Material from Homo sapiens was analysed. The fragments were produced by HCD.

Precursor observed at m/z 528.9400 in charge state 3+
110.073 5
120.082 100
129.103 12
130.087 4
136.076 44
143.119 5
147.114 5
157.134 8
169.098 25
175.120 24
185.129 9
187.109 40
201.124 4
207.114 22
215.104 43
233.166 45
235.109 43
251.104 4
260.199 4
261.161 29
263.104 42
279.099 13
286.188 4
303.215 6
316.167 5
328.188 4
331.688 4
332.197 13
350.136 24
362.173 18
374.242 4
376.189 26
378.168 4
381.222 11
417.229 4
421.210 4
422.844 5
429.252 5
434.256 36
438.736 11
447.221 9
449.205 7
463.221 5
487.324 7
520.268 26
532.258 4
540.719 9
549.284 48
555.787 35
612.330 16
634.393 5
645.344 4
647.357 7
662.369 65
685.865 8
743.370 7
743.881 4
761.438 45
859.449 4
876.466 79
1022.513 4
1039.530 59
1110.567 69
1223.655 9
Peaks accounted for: 120.08 [imm. F], 876.47 [y7], 1110.57 [y9], 662.37 [y5], 1039.53 [y8], 549.28 [y4], 761.44 [y6], 233.17 [int(FL-CO)], 136.08 [imm. Y], 215.10 [b2], 235.11 [int(AY)], 263.10 [int(DF)], 187.11 [a2], 434.26 [y3], 555.79 [y9^2], 261.16 [int(FL)], 376.19 [int(DFL)], 520.27 [y8^2], 175.12 [y1], 350.14 [int(AYD)], 207.11 [int(AY-CO)], 362.17 [b3], 612.33 [y10^2], 332.20 [int(FLA)], 279.10 [int(YD)], 381.22 [y6^2], 438.74 [y7^2], 185.13 [int(LA)], 1223.66 [y10], 685.87 [y11^2], 157.13 [int(LA-CO)], 449.21 [int(AYDV)], 743.37 [y12^2], 303.22 [y2], 463.22 [int(LAYD)], 417.23 [y3-NH3], 328.19 [int(DVL)], 251.10 [int(YD-CO)], 532.26 [y4-NH3], 331.69 [y5^2], 645.34 [y5-NH3], 378.17 [int(YDV)], 286.19 [y2-NH3]
First choice: VDFLAYDVLDMKR (90%)
Modifications: none
Elemental formula: C72H113N17O21S
Organism: Homo sapiens
Measured neutral mass: 1583.798 Da